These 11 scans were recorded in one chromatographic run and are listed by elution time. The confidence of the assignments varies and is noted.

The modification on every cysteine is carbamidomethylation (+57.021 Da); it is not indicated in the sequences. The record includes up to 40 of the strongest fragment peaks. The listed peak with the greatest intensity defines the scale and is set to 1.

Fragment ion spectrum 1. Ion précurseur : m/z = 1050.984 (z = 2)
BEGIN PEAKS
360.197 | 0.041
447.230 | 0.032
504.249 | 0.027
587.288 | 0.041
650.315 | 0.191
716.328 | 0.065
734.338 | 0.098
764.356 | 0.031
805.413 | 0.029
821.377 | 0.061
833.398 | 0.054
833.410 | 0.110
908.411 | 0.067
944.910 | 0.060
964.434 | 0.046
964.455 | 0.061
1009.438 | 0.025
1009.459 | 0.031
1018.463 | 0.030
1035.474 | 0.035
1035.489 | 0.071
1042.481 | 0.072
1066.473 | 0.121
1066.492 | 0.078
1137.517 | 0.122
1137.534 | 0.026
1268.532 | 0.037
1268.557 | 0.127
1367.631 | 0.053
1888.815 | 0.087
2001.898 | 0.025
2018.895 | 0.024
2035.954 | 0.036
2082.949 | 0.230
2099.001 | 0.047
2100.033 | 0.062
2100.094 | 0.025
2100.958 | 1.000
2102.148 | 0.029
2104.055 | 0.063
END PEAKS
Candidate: VIM(ox)SGTEVMAGTSGNPNYEK
Assignment confidence: near certain
Theoretical neutral mass: 2099.9504 Da; Matched intensity: 76%; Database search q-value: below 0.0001
What each peak is: 650.32 [y(5)], 764.36 [y(6)], 821.38 [y(7)], 908.41 [y(8)], 1009.46 [y(9)], 1066.47 [y(10)], 1137.52 [y(11)], 1268.56 [y(12)], 1367.63 [y(13)], 1888.82 [y(18)], 944.91 [y(18)(2+)], 2001.90 [y(19)], 360.20 [b(3)], 447.23 [b(4)], 504.25 [b(5)], 734.34 [b(7)], 833.41 [b(8)], 964.46 [b(9)], 1035.49 [b(10)], 587.29 [b(6)-H2O], 716.33 [b(7)-H2O], 805.41 [a(8)], 1042.48 [p-NH3(2+)], 2100.96 [p]

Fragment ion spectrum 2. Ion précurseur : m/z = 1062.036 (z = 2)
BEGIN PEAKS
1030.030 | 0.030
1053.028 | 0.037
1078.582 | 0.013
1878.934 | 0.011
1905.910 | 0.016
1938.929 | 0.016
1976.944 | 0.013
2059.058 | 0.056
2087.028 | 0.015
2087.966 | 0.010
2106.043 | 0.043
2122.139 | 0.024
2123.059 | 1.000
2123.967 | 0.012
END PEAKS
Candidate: ALNNLSTTDDHGM(ox)HIVGLAK
Assignment confidence: toss-up
What each peak is: 1078.58 [y(10)], 1938.93 [y(18)], 1905.91 [b(18)], 1976.94 [b(19)], 1030.03 [p-CH4SO(2+)], 1053.03 [p-H2O(2+)], 2123.06 [p]

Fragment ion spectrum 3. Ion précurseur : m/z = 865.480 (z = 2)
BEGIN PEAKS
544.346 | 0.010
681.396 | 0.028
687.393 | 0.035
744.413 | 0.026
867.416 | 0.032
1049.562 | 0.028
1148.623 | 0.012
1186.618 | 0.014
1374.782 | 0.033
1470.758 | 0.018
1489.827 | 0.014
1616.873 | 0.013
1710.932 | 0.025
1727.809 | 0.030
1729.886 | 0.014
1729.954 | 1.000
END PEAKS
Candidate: IENPKVYNLDINGLK
Assignment confidence: very likely
Theoretical neutral mass: 1728.9410 Da; Matched intensity: 89%; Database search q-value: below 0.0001
What each peak is: 544.35 [y(5)], 1049.56 [y(9)], 1148.62 [y(10)], 687.39 [y(12)(2+)], 744.41 [y(13)(2+)], 1616.87 [y(14)], 681.40 [b(6)], 1186.62 [b(10)], 1470.76 [b(13)], 1729.95 [p]

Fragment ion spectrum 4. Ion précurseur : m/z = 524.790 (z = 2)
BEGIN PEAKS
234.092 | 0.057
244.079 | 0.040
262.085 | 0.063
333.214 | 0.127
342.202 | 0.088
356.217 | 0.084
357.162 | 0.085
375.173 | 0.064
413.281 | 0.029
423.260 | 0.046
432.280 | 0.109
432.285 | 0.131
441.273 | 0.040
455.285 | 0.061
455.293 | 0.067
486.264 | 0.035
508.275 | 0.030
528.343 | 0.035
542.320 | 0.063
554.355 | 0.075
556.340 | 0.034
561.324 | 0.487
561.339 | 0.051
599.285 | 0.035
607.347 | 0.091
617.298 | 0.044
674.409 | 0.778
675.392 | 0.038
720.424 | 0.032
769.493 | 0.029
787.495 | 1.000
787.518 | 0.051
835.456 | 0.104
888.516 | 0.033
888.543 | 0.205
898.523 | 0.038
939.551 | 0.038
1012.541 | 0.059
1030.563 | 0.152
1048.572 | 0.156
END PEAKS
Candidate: NVDLPSYLK
Assignment confidence: very likely
Theoretical neutral mass: 1047.5601 Da; Matched intensity: 9%; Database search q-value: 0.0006
What each peak is: 423.26 [y(3)], 607.35 [y(5)], 720.42 [y(6)], 835.46 [y(7)], 1048.57 [p]

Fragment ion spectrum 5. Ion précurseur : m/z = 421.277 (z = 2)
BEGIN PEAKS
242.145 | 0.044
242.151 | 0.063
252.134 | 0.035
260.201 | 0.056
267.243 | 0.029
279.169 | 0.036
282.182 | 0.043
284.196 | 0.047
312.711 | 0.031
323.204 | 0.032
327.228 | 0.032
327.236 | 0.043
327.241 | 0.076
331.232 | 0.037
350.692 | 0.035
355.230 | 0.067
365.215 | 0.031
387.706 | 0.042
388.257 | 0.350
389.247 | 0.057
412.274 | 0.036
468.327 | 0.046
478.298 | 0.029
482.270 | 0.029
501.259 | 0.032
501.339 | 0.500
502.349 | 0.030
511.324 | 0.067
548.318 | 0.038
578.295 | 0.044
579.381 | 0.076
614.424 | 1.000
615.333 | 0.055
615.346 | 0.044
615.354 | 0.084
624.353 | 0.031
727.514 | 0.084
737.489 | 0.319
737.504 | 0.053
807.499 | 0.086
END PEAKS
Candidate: NLLLGAIK
Assignment confidence: near certain
Theoretical neutral mass: 840.5433 Da; Matched intensity: 59%; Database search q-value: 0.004
What each peak is: 260.20 [y(2)], 331.23 [y(3)], 388.26 [y(4)], 501.34 [y(5)], 614.42 [y(6)], 727.51 [y(7)], 511.32 [b(5)], 323.20 [b(3)-H2O], 412.27 [p-H2O(2+)], 242.15 [int LGA], 284.20 [int LLG]

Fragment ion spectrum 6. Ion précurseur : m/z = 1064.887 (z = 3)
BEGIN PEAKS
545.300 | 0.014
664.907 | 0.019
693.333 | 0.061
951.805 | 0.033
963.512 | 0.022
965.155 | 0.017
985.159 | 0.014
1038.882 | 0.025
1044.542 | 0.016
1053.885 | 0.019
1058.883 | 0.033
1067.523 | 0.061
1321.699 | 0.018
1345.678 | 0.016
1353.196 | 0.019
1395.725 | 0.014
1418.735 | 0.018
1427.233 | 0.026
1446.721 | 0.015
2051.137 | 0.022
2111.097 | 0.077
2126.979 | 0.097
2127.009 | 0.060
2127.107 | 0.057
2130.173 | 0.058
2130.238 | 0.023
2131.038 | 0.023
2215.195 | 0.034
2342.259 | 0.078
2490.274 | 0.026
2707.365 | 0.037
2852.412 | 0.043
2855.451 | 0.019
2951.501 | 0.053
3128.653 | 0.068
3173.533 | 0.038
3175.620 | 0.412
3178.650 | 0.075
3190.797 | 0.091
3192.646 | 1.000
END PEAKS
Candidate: QLVFSEM(ox)GAYATHNVSNIKLENNSIIVGK
Assignment confidence: toss-up
What each peak is: 2051.14 [y(19)], 2342.26 [y(22)], 1353.20 [y(25)(2+)], 2852.41 [y(26)], 2951.50 [y(27)], 1058.88 [p-H2O(3+)], 3192.65 [p]

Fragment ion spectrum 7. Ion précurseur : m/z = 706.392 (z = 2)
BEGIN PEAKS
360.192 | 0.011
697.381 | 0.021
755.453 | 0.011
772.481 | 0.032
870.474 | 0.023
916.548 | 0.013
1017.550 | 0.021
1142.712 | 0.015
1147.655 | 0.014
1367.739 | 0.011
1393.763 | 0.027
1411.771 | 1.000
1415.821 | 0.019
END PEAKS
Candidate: YTLFDASGRLLR
Assignment confidence: toss-up
What each peak is: 772.48 [y(7)], 1147.66 [y(10)], 755.45 [y(7)-NH3], 870.47 [y(8)-NH3], 1017.55 [y(9)-NH3], 360.19 [b(3)-H2O], 697.38 [p-H2O(2+)], 1411.77 [p]

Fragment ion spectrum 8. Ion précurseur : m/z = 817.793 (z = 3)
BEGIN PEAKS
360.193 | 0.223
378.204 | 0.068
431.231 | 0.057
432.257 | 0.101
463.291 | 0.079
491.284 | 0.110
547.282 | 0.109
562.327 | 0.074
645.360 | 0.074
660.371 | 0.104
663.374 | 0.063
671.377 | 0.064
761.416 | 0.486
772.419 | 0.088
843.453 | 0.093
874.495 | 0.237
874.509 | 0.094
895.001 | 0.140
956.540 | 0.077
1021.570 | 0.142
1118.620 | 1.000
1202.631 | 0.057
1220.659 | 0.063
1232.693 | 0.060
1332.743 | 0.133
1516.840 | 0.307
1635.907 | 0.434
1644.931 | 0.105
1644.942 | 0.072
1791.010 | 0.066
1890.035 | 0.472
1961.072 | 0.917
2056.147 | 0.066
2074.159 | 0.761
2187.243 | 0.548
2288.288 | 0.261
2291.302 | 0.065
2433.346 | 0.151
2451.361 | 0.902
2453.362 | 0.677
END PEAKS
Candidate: YTIIATGSKPSTLPFITLDKER
Assignment confidence: near certain
Theoretical neutral mass: 2450.3421 Da; Matched intensity: 79%; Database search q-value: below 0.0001
What each peak is: 432.26 [y(3)], 547.28 [y(4)], 660.37 [y(5)], 761.42 [y(6)], 874.50 [y(7)], 1021.57 [y(8)], 1118.62 [y(9)], 1332.74 [y(11)], 1516.84 [y(13)], 1644.93 [y(14)], 895.00 [y(16)(2+)], 1890.04 [y(17)], 1961.07 [y(18)], 2074.16 [y(19)], 2187.24 [y(20)], 2288.29 [y(21)], 378.20 [b(3)], 491.28 [b(4)], 562.33 [b(5)], 663.37 [b(6)], 1220.66 [b(12)], 2056.15 [y(19)-H2O], 360.19 [b(3)-H2O], 645.36 [b(6)-H2O], 1202.63 [b(12)-H2O], 463.29 [a(4)], 2451.36 [p]

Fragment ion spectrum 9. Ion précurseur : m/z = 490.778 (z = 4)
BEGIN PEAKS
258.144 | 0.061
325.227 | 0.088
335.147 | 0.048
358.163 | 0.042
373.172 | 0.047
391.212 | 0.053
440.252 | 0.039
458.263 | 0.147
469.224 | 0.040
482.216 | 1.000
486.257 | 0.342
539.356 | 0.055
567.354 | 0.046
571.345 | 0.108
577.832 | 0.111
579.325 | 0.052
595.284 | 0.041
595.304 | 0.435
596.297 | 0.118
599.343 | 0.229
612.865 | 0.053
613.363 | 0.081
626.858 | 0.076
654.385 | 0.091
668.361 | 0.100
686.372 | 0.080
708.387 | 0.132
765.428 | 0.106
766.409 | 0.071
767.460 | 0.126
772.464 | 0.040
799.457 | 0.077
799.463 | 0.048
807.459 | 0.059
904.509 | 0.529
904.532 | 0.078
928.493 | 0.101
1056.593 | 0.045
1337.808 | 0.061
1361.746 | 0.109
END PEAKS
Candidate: KDEILSLEKPVIIFCR
Assignment confidence: near certain
Theoretical neutral mass: 1959.0863 Da; Matched intensity: 74%; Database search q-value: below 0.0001
What each peak is: 335.15 [y(2)], 482.22 [y(3)], 595.30 [y(4)], 708.39 [y(5)], 807.46 [y(6)], 904.51 [y(7)], 1361.75 [y(11)], 373.17 [b(3)], 486.26 [b(4)], 599.34 [b(5)], 686.37 [b(6)], 799.46 [b(7)], 928.49 [b(8)], 1056.59 [b(9)], 626.86 [b(11)(2+)], 469.22 [b(4)-NH3], 668.36 [b(6)-H2O], 458.26 [a(4)], 571.35 [a(5)], 258.14 [int EK], 358.16 [int DEI]

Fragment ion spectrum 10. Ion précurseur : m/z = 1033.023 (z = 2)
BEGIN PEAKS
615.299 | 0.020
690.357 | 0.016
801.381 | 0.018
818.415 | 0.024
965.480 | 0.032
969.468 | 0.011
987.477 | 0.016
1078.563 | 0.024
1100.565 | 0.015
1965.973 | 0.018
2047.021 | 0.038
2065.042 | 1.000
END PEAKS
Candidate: VPTSTEWSVLFQNNTVSR
Assignment confidence: very likely
Theoretical neutral mass: 2064.0276 Da; Matched intensity: 97%; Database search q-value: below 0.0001
What each peak is: 690.36 [y(6)], 818.42 [y(7)], 965.48 [y(8)], 1078.56 [y(9)], 1965.97 [y(17)], 615.30 [b(6)], 801.38 [b(7)], 987.48 [b(9)], 1100.57 [b(10)], 969.47 [b(9)-H2O], 2065.04 [p]

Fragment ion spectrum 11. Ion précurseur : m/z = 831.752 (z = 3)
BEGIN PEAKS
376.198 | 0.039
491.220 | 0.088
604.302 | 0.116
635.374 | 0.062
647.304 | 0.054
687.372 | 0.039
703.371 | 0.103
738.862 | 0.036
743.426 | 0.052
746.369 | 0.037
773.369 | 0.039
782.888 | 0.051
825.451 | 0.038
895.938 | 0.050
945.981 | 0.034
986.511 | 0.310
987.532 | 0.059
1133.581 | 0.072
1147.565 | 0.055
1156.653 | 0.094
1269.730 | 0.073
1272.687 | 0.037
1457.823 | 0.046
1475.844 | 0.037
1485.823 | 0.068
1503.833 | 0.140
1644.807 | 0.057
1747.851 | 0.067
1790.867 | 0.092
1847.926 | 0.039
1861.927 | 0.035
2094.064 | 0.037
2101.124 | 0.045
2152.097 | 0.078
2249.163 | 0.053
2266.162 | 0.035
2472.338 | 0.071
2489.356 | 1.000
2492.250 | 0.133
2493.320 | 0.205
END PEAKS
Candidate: VGDEFVVSSAKNIESVEVIDGSGR
Assignment confidence: very likely
Theoretical neutral mass: 2492.2395 Da; Matched intensity: 21%; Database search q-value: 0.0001
What each peak is: 376.20 [y(4)], 491.22 [y(5)], 604.30 [y(6)], 703.37 [y(7)], 1147.57 [y(11)], 1747.85 [y(17)], 647.30 [b(6)], 746.37 [b(7)], 1790.87 [b(17)], 895.94 [b(17)(2+)], 773.37 [b(15)-NH3(2+)], 1644.81 [b(16)-NH3]
Probable co-eluting peptide: KLAASEKSEVIISFPNSEGILEK [z=3] - 986.51 [y(9)], 1133.58 [y(10)], 1156.65 [b(11)], 1269.73 [b(12)], 1503.83 [b(14)]

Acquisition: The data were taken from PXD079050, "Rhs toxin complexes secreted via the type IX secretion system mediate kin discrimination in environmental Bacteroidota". The sample originates from Chryseobacterium nematophagum. Recorded for this sample: material: culture supernatant (secreted proteins); genotype: wild type; time: overnight culture; extract: TCA precipitation. The sample was digested using trypsin. The measurements were made on timsTOF HT.